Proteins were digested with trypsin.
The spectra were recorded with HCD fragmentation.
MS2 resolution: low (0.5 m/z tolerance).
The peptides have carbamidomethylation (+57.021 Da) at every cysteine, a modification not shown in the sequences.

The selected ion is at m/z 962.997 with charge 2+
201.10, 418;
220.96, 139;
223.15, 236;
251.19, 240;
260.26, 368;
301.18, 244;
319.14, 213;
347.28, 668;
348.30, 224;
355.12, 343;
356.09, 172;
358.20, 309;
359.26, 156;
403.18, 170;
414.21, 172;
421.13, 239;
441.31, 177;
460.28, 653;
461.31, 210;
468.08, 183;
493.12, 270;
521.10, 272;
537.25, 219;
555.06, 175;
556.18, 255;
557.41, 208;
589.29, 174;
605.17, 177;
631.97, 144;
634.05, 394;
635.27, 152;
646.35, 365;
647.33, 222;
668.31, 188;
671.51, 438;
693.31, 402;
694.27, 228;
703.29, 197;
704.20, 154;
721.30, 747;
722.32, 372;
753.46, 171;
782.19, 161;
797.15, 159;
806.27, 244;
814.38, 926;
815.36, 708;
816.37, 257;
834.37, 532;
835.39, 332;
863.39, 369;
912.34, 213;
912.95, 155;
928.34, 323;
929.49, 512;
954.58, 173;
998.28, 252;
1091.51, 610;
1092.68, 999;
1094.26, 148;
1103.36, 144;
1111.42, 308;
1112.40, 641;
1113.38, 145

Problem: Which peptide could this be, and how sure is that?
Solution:
- TVYGYHIYNPAGELSIK, probability 0.99

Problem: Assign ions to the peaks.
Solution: 201.10: b2; 260.26: y2; 347.28: y3; 403.18: b4-H2O; 421.13: b4; 460.28: y4; 461.31: y4 iso1; 556.18: a5 or b9(2+); 589.29: y5; 646.35: y6; 671.51: y12(2+); 693.31: a6; 703.29: b6-H2O; 721.30: b6; 722.32: b6 iso1; 814.38: y8; 834.37: b7; 835.39: b7 iso1; 863.39: y15(2+); 912.34: y16(2+); 928.34: y9; 1091.51: y10; 1111.42: b9

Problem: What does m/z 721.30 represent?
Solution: That's b6 at m/z 721.30, in other words the first 6 residues (TVYGYH), charge 1+.

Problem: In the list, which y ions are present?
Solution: y2, y3, y4, y5, y6, y8, y9, y10, y12, y15 and y16.

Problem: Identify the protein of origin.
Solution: Putative acyl-CoA thioesterase YneP (yneP, Q45061), residues 88 to 104.

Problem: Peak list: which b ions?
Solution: b2, b4, b6, b7 and b9.